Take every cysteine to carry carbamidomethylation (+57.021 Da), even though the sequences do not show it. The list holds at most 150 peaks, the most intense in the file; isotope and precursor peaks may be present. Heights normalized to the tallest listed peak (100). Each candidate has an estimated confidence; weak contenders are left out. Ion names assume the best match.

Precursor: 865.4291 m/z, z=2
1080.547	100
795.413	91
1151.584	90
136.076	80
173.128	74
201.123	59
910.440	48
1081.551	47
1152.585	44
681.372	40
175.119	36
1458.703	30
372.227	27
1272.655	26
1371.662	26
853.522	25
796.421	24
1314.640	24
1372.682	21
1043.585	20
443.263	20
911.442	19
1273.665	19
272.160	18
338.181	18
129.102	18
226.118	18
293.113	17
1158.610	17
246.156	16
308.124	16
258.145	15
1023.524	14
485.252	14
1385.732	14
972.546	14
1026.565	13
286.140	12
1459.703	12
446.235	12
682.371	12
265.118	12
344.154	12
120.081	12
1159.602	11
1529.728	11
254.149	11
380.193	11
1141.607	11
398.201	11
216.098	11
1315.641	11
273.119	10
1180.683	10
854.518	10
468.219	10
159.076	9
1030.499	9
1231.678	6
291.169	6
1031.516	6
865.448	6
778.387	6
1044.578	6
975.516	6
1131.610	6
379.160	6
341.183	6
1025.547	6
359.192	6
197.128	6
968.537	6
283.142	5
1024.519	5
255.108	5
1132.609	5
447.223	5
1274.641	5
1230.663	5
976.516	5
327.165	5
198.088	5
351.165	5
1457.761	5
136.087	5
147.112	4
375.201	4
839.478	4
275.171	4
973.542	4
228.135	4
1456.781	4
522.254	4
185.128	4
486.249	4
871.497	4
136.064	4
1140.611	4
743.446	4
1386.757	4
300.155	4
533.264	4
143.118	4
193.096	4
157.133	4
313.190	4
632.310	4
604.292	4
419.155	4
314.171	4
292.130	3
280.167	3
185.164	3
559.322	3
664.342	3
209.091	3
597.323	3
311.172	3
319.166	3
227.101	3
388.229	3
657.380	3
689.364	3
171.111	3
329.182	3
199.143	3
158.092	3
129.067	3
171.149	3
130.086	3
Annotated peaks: y1 at 175.119, y2 at 338.181, y3 at 485.252, y5 at 681.372, y6 at 795.413, y7 at 910.440, y8 at 1023.524, y9 at 1080.547, y10 at 1151.584, y11 at 1314.640, y12 at 1371.662, y13 at 1458.703, y14 at 1529.728, b2 at 201.123, b3 at 272.160, b4 at 359.192, y1-NH3 at 158.092, y3-NH3 at 468.219, y5-NH3 at 664.342, y6-NH3 at 778.387, b3-H2O at 254.149, b4-H2O at 341.183, b5-H2O at 398.201, b7-H2O at 632.310, a2 at 173.128, AG internal at 129.067, GI-CO internal at 143.118, LA-CO internal at 157.133, AS internal at 159.076, GI internal at 171.111, LA internal at 185.128, PV internal at 197.128, ASG-H2O internal at 198.088, ASG internal at 216.098, GID internal at 286.140, GYA internal at 292.130, SGY internal at 308.124, NPV internal at 311.172, LASG internal at 329.182, ASGY internal at 379.160, immonium F at 120.081, immonium Y at 136.076, y5 iso1 at 682.371, y6 iso1 at 796.421, y7 iso1 at 911.442, y8 iso1 at 1024.519, y9 iso1 at 1081.551, y10 iso1 at 1152.585, y11 iso1 at 1315.641, y13 iso1 at 1459.703
Candidate peptides:
#1 SLASGYAGIDNPVFYR (confident)
Modifications: none; Elemental formula: C79H116N20O24; Precursor mass error: -2.0 ppm; Matched intensity: 63%; Neutral mass: 1728.844 Da; Order taken from the database: S1-L2, P12-V13

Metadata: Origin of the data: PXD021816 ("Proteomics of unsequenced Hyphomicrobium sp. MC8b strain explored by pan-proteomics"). The sample was prepared from Hyphomicrobium sp. MC8b. The sample: strain: MC8b; material: cells; medium: mineral minimal medium; time: exponential phase; genome: PRJEB40967. The enzyme used for digestion was trypsin. The instrument in this experiment was Q Exactive HF.